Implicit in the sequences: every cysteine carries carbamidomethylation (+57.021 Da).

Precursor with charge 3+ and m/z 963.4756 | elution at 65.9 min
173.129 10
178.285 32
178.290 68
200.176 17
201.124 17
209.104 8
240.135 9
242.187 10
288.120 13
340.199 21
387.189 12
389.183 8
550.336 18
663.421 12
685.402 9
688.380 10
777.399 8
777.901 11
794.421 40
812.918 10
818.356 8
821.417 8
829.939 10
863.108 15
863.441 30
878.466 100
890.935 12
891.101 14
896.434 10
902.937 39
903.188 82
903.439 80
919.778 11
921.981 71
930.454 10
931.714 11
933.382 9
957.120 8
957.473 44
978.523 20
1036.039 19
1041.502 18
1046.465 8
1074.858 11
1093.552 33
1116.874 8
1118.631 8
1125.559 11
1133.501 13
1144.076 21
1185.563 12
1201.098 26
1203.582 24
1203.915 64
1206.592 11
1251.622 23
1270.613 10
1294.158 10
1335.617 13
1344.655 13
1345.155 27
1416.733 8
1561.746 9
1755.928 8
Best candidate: VTGETNTDDLSPAPDAWSRPDIPLHAL
How sure: near certain, 99%
Elemental formula: C126H194N34O44; Precursor error: +2.1 ppm; Explained intensity: 48%; Bond coverage: 17 of 26; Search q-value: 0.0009; Source protein: Aconitate hydratase B (acnB, P36683); Protein's organism: Escherichia coli; Cleavage: one end was not made by the enzyme; Stretches of unproven order: G3-E4, P14-D15, A16-W17, S18-D21, P23-L24, H25-L27
Ions assigned:
878.466,y16++
921.981,y17++
957.473,parent-H2O+++
794.421,y14++
1093.552,y20++
1345.155,y25++ isotope
1201.098,y22++
1251.622,y23++
1144.076,y21++
340.199,y3
978.523,y18++
1036.039,y19++
550.336,y5
201.124,b2
1133.501,b11
288.120,TGE internal
1344.655,y25++
387.189,b4
663.421,y6
930.454,y26+++
173.129,a2
688.380,y12++
829.939,y15++
240.135,b3-H2O
933.382,b9
818.356,b8
209.104,HA internal
1755.928,y16
1046.465,b10
1118.631,y10

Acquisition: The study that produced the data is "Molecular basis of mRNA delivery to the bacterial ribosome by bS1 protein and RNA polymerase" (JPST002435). The sample is from Escherichia coli. Conditions of this sample: fraction: peptide SEC fraction 7. Proteins were digested with trypsin. Mass spectrometer: Orbitrap Fusion Lumos. Fragmentation method: HCD.